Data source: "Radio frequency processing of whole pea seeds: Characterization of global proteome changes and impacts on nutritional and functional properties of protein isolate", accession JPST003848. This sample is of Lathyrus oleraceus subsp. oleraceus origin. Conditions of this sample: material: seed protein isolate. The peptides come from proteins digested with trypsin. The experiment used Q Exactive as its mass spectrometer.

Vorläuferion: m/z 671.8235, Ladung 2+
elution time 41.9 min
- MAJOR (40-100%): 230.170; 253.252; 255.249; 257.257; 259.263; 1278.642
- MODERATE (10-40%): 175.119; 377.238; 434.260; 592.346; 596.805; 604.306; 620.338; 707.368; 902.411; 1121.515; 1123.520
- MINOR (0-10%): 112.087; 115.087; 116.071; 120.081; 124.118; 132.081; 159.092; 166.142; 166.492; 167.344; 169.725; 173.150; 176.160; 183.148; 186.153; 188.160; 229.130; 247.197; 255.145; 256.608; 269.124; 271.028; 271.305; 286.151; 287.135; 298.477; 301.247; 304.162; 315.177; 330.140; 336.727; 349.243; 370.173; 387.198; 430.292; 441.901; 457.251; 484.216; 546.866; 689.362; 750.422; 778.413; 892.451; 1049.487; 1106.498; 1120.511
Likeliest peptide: [TMT6plex]-FGWSANM[Oxidation]ER
Assignment confidence: 0.99
Runners-up: none found
Mods: a TMT 6/10/11-plex tag on the N-terminus and oxidation on M7
Explained intensity: 31%
Bond coverage: 8 of 8
Precursor neutral mass: 1341.632 Da
Order taken from the database: none
Fragment annotation: cleaved tag (230.17), y1 (175.12), b4 (707.37), b3 (620.34), y8-CH4SO (902.41), a3 (592.35), b2 (434.26), b1 (377.24), a1 (349.24), b5 (778.41), b6 (892.45), y2 (304.16), F immonium (120.08), b4-H2O (689.36), R-NH3 immonium (112.09), y2-H2O (286.15), W immonium (159.09), y3-CH4SO (387.20), y2-NH3 (287.14)